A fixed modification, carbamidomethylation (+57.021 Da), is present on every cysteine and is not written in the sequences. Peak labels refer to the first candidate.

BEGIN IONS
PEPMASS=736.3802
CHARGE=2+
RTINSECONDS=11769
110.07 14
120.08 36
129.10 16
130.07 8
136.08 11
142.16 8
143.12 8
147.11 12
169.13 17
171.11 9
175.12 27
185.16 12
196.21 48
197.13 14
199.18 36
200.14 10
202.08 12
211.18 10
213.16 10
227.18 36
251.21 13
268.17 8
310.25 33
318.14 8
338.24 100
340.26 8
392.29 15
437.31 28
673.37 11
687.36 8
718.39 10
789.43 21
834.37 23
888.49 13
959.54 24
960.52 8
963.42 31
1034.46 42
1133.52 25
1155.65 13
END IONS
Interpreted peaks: y1 +R = 175.12 | y6 = 718.39 | y7 +A = 789.43 | y8 +V = 888.49 | y9 +A = 959.54 | y11 +PV = 1155.65 | b2 +SN = 202.08
Peptide call: SNDPVAVALADMLR [very high, 99%]
Modifications: none; Elemental formula: C62H106N18O21S; Precursor error: -2.9 ppm; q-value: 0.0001; From protein: Tropomodulin 3 (LOC100228347, H0Z925); Position in protein: 239-252; Protein's organism: Taeniopygia guttata

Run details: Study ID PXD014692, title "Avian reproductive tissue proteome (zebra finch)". The sample material stems from Taeniopygia guttata. The study characterises the germline-restricted chromosome (GRC) of the zebra finch and tests whether GRC-linked gene paralogs are translated. Testes from seven males and ovaries from two females were analysed by gel-fractionated shotgun proteomics, searching for peptides specific to GRC-linked versus autosomal paralogs. Sample conditions: run type: fraction series; extract: RIPA buffer protein extract, SDS-PAGE in-gel tryptic digest. Cleaved with trypsin. Recorded with HCD fragmentation (instrument: Q Exactive).